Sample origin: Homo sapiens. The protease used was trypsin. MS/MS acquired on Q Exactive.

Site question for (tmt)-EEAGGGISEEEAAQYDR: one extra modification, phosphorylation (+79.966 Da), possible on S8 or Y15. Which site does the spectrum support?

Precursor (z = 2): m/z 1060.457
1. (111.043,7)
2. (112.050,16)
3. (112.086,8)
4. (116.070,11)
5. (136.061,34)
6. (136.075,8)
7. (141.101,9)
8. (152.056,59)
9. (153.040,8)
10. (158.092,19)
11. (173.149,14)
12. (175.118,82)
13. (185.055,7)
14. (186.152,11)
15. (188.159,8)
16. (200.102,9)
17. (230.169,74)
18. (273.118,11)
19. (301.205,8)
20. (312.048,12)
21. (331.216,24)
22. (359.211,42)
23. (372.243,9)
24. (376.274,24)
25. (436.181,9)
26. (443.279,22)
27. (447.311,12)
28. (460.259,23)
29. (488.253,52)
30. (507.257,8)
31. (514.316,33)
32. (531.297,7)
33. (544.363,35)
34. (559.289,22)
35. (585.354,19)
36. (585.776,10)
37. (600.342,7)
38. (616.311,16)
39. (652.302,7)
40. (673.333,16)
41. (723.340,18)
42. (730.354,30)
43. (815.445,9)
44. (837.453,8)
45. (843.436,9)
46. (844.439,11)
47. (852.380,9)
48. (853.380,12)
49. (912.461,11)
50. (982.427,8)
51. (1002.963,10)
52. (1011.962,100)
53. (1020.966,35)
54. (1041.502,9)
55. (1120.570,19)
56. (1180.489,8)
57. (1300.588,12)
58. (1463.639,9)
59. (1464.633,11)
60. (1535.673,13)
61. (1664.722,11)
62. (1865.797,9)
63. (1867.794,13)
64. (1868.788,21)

Localized to S8: (tmt)-EEAGGGIS(ph)EEEAAQYDR. With the modification on S8 there is a fit to y5 at 652.302, y6 at 723.340 and y7 at 852.380; with it on Y15 there is not.

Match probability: 0.99
Labelled peaks: [(175.118, "y1"), (652.302, "y5"), (723.340, "y6"), (852.380, "y7"), (359.211, "b1"), (488.253, "b2"), (559.289, "b3"), (616.311, "b4"), (673.333, "b5"), (730.354, "b6"), (843.436, "b7"), (158.092, "y1-NH3"), (273.118, "y2-NH3"), (436.181, "y3-NH3"), (1463.639, "y14-H3PO4"), (912.461, "b8-H3PO4"), (1041.502, "b9-H3PO4"), (331.216, "a1"), (460.259, "a2"), (531.297, "a3"), (815.445, "a7"), (112.086, "imm R-NH3"), (136.075, "imm Y"), (230.169, "intact tag"), (1464.633, "y14-H3PO4 13C")]